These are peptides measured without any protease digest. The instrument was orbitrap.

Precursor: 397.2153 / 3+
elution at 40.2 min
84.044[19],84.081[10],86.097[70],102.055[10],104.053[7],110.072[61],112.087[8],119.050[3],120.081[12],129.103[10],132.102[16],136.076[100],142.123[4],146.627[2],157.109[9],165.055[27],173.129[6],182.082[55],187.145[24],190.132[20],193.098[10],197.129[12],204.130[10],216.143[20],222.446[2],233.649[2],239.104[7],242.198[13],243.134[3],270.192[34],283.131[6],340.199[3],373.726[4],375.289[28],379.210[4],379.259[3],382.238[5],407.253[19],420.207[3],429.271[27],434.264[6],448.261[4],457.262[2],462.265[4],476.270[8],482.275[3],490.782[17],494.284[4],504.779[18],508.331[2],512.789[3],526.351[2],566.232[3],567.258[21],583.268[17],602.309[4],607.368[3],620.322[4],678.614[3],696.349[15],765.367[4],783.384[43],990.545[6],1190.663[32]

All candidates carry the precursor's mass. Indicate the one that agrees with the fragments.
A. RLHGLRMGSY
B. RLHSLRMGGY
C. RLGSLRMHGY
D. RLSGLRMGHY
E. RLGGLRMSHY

B; RLHSLRMGGY. Matched b and y ions: 6 for A, 13 for B, 5 for C, 3 for D and 3 for E.

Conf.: very high
Peak labels: y1 at 182.082, y2 at 239.104, y5 at 583.268, y6 at 696.349, y7 at 783.384, b2 at 270.192, b3 at 407.253, b3++ at 204.130, b4 at 494.284, b5 at 607.368, b6++ at 382.238, b8++ at 476.270, b9++ at 504.779, y7-H2O at 765.367, b6-NH3++ at 373.726, b9-H2O at 990.545, a2 at 242.198, a3 at 379.259, imm(L/I) at 86.097, imm(M) at 104.053, imm(H) at 110.072, imm(R-NH3) at 112.087, imm(Y) at 136.076